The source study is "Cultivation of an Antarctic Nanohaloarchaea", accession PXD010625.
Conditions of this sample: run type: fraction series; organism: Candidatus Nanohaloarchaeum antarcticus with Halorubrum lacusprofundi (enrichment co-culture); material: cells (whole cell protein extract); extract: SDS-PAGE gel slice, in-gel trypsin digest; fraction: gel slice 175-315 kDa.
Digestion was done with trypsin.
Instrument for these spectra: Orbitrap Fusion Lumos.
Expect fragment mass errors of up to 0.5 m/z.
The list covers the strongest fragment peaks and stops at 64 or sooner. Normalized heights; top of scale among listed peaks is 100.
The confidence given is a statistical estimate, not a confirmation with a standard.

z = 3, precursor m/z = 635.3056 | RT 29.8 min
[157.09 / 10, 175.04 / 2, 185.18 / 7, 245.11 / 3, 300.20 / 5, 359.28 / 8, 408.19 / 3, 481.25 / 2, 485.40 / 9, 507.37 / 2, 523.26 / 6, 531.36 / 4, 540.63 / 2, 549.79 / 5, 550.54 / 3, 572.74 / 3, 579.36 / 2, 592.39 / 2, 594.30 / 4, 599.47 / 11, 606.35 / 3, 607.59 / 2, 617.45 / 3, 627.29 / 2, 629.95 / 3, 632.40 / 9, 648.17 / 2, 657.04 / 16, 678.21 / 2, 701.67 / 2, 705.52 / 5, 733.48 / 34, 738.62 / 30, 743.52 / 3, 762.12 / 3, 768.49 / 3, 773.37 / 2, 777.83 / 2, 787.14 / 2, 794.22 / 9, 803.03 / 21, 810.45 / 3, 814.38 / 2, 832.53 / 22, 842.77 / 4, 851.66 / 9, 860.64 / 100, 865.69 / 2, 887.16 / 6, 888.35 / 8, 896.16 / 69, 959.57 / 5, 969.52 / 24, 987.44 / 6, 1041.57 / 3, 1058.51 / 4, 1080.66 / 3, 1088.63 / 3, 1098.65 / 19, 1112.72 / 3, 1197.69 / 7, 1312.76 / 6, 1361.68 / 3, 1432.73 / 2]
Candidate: LADEYDVEHVTTGDALR
ID confidence: firm
Formula: C81H126N22O31 | Calculated mass: 1902.8959 Da | Share of listed intensity explained: 77% | Bond coverage: 14 of 16 | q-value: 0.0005 | Measured neutral mass: 1902.895 Da | Stretches of unproven order: G13-D14, A15-L16
Explained peaks: {"175.04": "y1", "359.28": "y3", "531.36": "y5", "632.40": "y6", "733.48": "y7", "832.53": "y8", "969.52": "y9", "485.40": "y9^2", "1098.65": "y10", "549.79": "y10^2", "1197.69": "y11", "599.47": "y11^2", "1312.76": "y12", "657.04": "y12^2", "738.62": "y13^2", "803.03": "y14^2", "860.64": "y15^2", "896.16": "y16^2", "185.18": "b2", "300.20": "b3", "592.39": "b5", "794.22": "y14-18^2", "851.66": "y15-18^2", "157.09": "y1-18 or a2"}